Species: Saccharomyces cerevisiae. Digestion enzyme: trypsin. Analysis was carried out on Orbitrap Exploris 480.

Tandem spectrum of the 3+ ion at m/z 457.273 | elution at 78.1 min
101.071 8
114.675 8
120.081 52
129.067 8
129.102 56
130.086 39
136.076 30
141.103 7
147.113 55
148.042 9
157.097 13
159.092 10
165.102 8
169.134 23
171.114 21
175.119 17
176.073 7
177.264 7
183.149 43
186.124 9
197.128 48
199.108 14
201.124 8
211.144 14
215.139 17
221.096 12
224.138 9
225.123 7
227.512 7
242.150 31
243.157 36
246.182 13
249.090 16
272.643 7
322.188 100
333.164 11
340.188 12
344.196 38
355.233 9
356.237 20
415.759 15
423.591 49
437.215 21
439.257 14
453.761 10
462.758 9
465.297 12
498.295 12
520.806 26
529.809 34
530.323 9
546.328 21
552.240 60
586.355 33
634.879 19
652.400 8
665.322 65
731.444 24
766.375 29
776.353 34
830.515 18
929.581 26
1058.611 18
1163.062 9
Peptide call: TPIEVVK(cam)NSVVK [fairly high, 90%]
Mods: carbamidomethylation on K7; Formula: C61H108N16O19; Intensity explained: 36%; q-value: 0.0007; Source protein: Mitochondrial 2-oxodicarboxylate carrier 1 (ODC1, Q03028); Neutral mass: 1368.797 Da; Order taken from the database: N8-V10
Ions assigned: 129.102: y1-18; 147.113: y1; 423.591: y11^3; 130.086: y1-17; 529.809: y9^2; 586.355: y10^2; 520.806: y9-18^2; 929.581: y8; 731.444: y6; 171.114: a2; 546.328: y5; 634.879: y11^2; 830.515: y7; 1058.611: y9; 415.759: y7^2; 199.108: b2; 439.257: int. PIEV; 246.182: y2; 340.188: int. PIE; 465.297: y8^2